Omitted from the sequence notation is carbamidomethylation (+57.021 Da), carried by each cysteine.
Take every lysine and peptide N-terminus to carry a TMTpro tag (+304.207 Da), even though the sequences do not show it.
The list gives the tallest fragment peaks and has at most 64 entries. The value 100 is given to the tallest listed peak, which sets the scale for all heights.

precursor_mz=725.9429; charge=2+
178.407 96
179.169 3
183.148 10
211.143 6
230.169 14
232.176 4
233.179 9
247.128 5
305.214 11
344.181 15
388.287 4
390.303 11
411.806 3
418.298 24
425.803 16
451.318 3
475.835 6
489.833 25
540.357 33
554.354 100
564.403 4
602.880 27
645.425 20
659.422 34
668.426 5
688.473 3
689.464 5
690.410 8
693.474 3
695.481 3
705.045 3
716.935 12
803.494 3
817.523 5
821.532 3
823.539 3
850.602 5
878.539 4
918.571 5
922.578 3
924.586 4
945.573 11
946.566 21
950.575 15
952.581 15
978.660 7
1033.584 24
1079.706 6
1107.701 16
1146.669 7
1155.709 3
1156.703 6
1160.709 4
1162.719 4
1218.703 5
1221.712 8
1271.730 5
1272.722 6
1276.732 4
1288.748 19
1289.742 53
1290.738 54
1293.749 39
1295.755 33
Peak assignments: 247.128 = y2 | 344.181 = y3 | 1033.584 = y6 | 418.298 = b1 | 850.602 = b2 | 978.660 = b3 | 1107.701 = b4 | 554.354 = b4^2 | 602.880 = b5^2 | 659.422 = b6^2 | 390.303 = a1 | 1079.706 = a4 | 716.935 = precursor-H2O^2 | 690.410 = internal KQE | 305.214 = tag ion
Candidate: IKQEPLD
Confidence in the match: highly likely, 85%
Other contenders: LKQEPLD (less likely, 10%)
These differ only by I and L, which have the same mass.
Chemical formula: C53[13C]14H113N11[15N]4O19
Theoretical neutral mass: 1449.8688 Da
Intensity explained: 33%
Bonds covered: 6 of 6
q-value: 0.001
Order not shown by the fragments: none

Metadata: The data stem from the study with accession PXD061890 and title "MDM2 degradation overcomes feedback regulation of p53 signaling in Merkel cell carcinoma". Species of origin: Homo sapiens. Proteins were proteolysed with trypsin. For these measurements the instrument was Orbitrap Fusion Lumos and fragmentation was done by HCD.